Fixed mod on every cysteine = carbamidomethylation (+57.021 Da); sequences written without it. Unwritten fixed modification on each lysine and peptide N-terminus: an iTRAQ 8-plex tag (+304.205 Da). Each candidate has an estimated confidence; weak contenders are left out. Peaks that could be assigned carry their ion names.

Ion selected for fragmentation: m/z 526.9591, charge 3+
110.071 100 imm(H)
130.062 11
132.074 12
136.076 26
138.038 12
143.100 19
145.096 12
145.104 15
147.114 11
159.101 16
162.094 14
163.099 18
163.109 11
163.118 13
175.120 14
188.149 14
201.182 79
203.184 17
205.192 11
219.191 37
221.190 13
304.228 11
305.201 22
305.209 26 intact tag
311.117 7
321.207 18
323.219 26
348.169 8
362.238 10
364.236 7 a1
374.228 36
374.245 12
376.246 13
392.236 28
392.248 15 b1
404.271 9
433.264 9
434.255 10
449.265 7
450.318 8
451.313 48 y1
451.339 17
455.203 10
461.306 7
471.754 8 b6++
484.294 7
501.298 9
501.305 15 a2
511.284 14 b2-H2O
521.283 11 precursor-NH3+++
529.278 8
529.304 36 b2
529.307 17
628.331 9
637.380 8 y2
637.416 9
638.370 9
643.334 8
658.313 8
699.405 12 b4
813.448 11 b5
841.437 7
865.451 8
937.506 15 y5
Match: SHLGNEWK
Reliability: confident
Monoisotopic mass: 1577.8775 Da
Precursor mass error: -14.0 ppm
Intensity explained: 31%
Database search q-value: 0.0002
Order taken from the database: none

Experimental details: The sample was taken from Arachis hypogaea. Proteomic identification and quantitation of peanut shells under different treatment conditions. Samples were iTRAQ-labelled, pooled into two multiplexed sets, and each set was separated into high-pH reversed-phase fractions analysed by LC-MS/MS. The proteins had been digested by trypsin. The measurements were made on TripleTOF 5600.